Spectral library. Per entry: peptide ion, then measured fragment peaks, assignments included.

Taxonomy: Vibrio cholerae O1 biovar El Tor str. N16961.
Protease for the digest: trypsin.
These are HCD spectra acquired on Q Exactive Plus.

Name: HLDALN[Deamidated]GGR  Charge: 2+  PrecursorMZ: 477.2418
```text
101.071[53]
102.055[117]
110.071[1000] "Imm-H"
113.071[104]
115.086[39]
120.080[74]
124.039[61]
129.102[498]
130.086[114]
136.075[284]
138.066[53]
141.065[38]
143.117[136]
147.112[170]
156.076[44]
158.092[56] "y1-NH3"
161.074[51]
167.080[57]
171.112[61]
173.128[153]
175.118[216] "y1"
178.133[65]
187.143[47]
195.075[39]
201.122[51]
207.112[51]
223.154[432] "a2"
226.117[51]
234.144[44]
239.113[42]
244.128[44]
251.103[57]
251.149[316] "b2"
252.108[63]
259.072[48]
260.195[45]
288.201[41]
289.161[390] "y3"
290.145[44]
339.137[39]
348.163[68] "b3-H2O"
366.177[52] "b3"
371.239[45]
404.186[193] "y4"
411.248[44]
419.188[70]
437.213[56] "b4"
456.255[43]
484.323[131]
493.243[46]
509.236[75]
517.273[58] "y5"
588.312[215] "y6"
589.303[81]
593.375[235]
606.319[37]
629.361[63]
676.323[186]
702.364[81]
703.334[514] "y7"
740.397[50]
750.380[84]
766.376[88]
816.418[300] "y8"
```
Match confidence: very strong

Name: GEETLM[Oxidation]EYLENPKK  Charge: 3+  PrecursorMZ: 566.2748
```text
102.055[308] "Imm-E"
110.072[56]
120.080[266]
124.038[90]
129.102[471] "y1-H2O"
136.075[310] "Imm-Y"
141.065[694]
147.112[207] "y1"
159.075[1000] "a2"
175.117[63]
180.101[96]
187.070[651] "b2"
187.143[233]
213.086[192]
226.153[281] "internal PK"
277.083[106] "internal M[Oxidation]E"
280.160[67]
326.169[74]
340.196[81] "internal NPK"
372.257[308] "y3"
486.301[212] "y4"
615.336[280] "y5"
640.831[76] "y10^2"
728.425[403] "y6"
891.481[315] "y7"
1020.524[313] "y8"
1167.554[104] "y9"
```
Match confidence: very strong

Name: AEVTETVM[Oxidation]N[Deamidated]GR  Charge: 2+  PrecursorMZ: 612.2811
```text
102.055[135] "Imm-E"
110.071[173]
129.102[239]
130.086[117]
134.993[48]
136.075[190]
147.112[237]
155.081[100]
173.091[425] "a2"
173.128[100] "internal VT-CO"
175.118[108] "y1"
183.076[75] "b2-H2O"
183.112[68] "internal VT-H2O"
187.071[45]
199.070[45]
200.102[184]
201.086[1000] "b2"
201.103[45]
201.122[189] "internal VT"
203.102[51] "internal TE-CO"
207.112[68]
216.097[46]
223.107[53]
231.097[82] "internal TE"
232.139[268] "y2"
246.179[99]
262.148[45]
300.154[152] "b3"
312.153[90]
347.166[94] "y3"
367.197[51]
375.128[71]
383.191[75] "b4-H2O"
401.200[83] "b4"
430.199[63]
487.260[176]
494.199[181] "y4"
512.279[45]
529.268[74] "y5-CH4SO"
567.796[49]
593.268[178] "y5"
595.340[108]
603.291[94]
620.326[76]
630.317[215] "y6-CH4SO"
639.817[55]
694.316[471] "y6"
733.402[48]
745.384[48]
747.445[74]
759.359[208] "y7-CH4SO"
803.331[75]
805.342[90] "y7-H2O"
823.357[409] "y7"
860.407[506] "y8-CH4SO"
862.436[49]
876.477[80]
906.403[85]
924.403[731] "y8"
949.474[53]
959.476[197] "y9-CH4SO"
977.466[65]
1023.510[274]
1024.499[111]
```
Match confidence: very strong

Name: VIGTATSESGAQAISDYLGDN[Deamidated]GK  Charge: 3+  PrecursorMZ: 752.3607
```text
101.071[428] "Imm-Q"
104.053[412]
110.071[200]
120.080[182]
129.102[523] "y1-H2O"
130.086[139] "y1-NH3"
136.075[625] "Imm-Y"
145.096[133]
147.112[218] "y1"
149.074[249]
175.118[296]
185.164[569] "a2"
200.138[186]
201.084[135]
201.123[187]
204.133[191] "y2"
211.070[183]
213.158[292] "b2"
216.097[170] "internal SGA"
237.122[160]
243.079[169]
260.105[981]
286.101[130]
312.117[260]
319.159[203] "y3"
344.194[227]
355.157[135]
359.173[280]
362.204[170]
442.208[159]
460.220[123]
473.279[238]
487.742[122]
490.220[174]
491.207[487] "y5"
602.322[188]
604.288[240] "y6"
712.379[129]
715.417[127]
717.884[429]
767.358[251] "y7"
779.428[147]
781.411[141]
816.455[418]
838.402[127]
881.411[257]
882.382[294] "y8"
903.436[203] "b10"
940.434[205]
945.495[780]
968.427[225]
969.413[1000] "y9"
1009.514[170]
1044.531[786]
1082.496[306] "y10"
1123.550[234]
1137.572[133]
1145.612[797]
1153.536[261] "y11"
1154.551[281]
1155.562[286] "b13-H2O"
1173.575[170] "b13"
1224.598[136]
1244.674[649]
```
Match confidence: very strong